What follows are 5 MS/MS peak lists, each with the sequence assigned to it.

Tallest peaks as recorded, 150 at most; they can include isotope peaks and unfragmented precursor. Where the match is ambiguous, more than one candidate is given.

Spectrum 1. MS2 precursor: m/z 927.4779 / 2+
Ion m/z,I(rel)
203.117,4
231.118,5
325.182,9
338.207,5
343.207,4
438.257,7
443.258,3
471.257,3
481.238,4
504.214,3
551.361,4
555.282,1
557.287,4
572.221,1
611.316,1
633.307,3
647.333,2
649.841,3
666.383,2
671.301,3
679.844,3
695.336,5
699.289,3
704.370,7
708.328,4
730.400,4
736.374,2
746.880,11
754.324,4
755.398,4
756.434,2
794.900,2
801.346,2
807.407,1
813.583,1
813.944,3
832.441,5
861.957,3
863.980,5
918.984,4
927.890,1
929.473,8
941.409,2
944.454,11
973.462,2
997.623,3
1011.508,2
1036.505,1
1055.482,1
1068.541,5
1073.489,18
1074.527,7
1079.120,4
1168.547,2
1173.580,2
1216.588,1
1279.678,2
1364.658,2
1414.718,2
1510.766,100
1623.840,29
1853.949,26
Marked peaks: 1510.766 = y13; 1623.840 = y14; 1853.949 = parent; 1073.489 = y9; 746.880 = y13-H2O 2+; 944.454 = y8; 704.370 = PNLLEH internal; 231.118 = b2; 918.984 = parent-NH3 2+; 861.957 = y15 2+; 1168.547 = y10-H2O; 1055.482 = y9-H2O; 807.407 = y7
Sequence: MVLPNLLEHETMAEVK
Posterior probability: 90%
Also possible: none
Matched intensity: 58%
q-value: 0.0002
Species: Homo sapiens

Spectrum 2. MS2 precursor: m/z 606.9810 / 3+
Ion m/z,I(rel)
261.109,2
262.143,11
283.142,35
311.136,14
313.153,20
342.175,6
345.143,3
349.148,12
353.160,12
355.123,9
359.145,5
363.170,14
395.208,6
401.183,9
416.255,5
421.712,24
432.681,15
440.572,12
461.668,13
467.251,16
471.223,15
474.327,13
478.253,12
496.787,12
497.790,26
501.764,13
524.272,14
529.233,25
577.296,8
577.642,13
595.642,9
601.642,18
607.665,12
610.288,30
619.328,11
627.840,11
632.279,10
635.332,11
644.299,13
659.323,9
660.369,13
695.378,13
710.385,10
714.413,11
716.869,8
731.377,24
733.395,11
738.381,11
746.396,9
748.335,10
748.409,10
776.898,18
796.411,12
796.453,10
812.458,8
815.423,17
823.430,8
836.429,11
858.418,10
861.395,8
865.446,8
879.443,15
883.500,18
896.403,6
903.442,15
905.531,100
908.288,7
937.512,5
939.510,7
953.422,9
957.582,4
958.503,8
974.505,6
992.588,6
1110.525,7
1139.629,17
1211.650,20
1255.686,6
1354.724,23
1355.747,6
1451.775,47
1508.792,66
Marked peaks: 905.531 = y8; 1508.792 = y14; 1451.775 = y13; 283.142 = a2; 1354.724 = y12; 1139.629 = y10; 311.136 = b2; 644.299 = PTNFSP internal; 349.148 = NFS internal; 496.787 = y9 2+; 836.429 = y15 2+; 746.396 = y14-NH3 2+; 896.403 = b8-H2O
Sequence: FYGPTNFSPIVNHVAR
Posterior probability: 90%
Also possible: none
Matched intensity: 31%
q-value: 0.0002
Species: Homo sapiens

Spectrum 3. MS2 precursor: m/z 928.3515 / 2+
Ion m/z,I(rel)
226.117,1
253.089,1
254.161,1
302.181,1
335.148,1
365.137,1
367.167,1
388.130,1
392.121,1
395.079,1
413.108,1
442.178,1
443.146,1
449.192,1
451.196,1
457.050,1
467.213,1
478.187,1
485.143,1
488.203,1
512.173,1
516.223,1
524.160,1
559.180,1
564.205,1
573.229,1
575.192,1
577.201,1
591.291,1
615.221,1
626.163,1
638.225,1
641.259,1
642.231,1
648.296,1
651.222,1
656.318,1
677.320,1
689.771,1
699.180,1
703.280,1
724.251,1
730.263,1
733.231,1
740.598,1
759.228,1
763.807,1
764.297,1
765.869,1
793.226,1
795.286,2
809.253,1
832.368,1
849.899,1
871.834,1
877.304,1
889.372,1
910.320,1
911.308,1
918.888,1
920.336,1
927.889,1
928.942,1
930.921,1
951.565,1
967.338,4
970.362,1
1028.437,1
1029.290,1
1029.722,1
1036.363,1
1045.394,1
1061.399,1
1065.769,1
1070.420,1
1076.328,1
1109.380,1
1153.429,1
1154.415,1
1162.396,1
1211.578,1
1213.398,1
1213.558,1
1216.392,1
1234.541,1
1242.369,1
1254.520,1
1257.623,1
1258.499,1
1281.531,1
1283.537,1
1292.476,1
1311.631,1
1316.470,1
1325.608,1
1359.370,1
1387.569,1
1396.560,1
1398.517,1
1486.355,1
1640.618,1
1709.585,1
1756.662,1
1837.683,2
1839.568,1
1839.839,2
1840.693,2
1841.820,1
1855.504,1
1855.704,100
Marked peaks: 1855.704 = parent; 967.338 = y8; 795.286 = y6; 1640.618 = y13; 724.251 = y5; 641.259 = y10 2+; 889.372 = b7; 910.320 = y7; 449.192 = y3; 575.192 = b5; 689.771 = y11-H2O 2+; 443.146 = b4-NH3; 335.148 = y2; 1292.476 = b11
Sequence: NTDEDKWGDAC[Carbamidomethyl]DNC[Carbamidomethyl]R
Posterior probability: 90%
Also possible: none
Matched intensity: 74%
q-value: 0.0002
Species: Homo sapiens

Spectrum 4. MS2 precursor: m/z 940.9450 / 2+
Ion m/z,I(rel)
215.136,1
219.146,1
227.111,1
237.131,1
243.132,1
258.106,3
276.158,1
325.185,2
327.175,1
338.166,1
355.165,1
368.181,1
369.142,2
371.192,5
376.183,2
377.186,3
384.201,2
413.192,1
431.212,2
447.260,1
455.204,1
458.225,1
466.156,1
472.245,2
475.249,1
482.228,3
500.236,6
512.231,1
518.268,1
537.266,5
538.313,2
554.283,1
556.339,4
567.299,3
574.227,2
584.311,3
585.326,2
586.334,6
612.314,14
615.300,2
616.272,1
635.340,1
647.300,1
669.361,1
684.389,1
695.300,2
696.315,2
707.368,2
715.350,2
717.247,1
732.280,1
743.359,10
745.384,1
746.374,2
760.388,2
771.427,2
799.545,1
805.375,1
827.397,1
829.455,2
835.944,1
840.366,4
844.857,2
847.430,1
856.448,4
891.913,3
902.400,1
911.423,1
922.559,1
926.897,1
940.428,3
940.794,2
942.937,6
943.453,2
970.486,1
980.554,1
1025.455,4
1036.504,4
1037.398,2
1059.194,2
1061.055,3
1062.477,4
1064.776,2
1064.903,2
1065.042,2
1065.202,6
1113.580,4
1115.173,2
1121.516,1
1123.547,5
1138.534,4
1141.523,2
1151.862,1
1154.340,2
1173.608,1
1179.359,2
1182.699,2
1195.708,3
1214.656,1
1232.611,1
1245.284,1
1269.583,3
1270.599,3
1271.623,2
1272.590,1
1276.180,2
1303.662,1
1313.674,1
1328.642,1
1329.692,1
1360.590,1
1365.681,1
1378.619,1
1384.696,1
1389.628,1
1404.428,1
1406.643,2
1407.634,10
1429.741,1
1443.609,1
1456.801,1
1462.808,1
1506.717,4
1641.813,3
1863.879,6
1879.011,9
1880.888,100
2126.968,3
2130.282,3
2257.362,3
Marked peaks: 1880.888 = parent; 612.314 = b5; 743.359 = b6; 1025.455 = y9; 1138.534 = y10; 840.366 = y7; 856.448 = b7; 1269.583 = y11; 376.183 = b3; 1406.643 = y12; 695.300 = y12-NH3 2+; 970.486 = b8; 911.423 = y8; 1121.516 = y10-NH3; 475.249 = b4; 447.260 = a4; 1389.628 = y12-NH3
Sequence: VEFVHMLNATMC[Carbamidomethyl]ATTR
Posterior probability: 90%
Also possible: none
Matched intensity: 40%
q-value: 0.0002
Species: Homo sapiens

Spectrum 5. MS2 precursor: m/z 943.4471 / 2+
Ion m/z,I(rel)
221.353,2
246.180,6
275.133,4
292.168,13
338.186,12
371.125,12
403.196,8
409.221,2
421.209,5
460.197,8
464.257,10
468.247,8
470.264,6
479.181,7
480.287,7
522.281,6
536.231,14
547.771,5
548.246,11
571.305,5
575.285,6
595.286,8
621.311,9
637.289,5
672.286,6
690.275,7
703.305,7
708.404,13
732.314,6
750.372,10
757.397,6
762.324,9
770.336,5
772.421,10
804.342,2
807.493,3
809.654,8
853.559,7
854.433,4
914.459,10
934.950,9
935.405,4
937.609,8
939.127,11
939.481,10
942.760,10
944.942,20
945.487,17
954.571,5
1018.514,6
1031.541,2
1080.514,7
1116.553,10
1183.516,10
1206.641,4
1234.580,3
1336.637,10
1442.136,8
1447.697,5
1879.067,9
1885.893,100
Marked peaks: 536.231 = b4; 292.168 = b2; 914.459 = y8; 1183.516 = b11-H2O; 1116.553 = y10; 934.950 = parent-NH3 2+; 403.196 = b3-H2O; 522.281 = y4; 246.180 = y2; 421.209 = b3; 770.336 = b6; 1447.697 = y13-H2O; 275.133 = b2-NH3
Sequence: YKEDFSTTGTAYFEVK
Posterior probability: 90%
Also possible: none
Matched intensity: 19%
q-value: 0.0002
Species: Homo sapiens

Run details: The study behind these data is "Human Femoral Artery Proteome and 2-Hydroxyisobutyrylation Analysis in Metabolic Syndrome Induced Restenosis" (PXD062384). Material from Homo sapiens was analysed. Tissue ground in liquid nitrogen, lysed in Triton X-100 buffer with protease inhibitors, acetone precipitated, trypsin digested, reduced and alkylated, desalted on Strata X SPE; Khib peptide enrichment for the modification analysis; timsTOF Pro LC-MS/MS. Proteins were digested with trypsin. Measurements were performed with timsTOF Pro as the instrument. Multiply charged fragments may be listed at their singly charged m/z, since the data were charge-deconvoluted.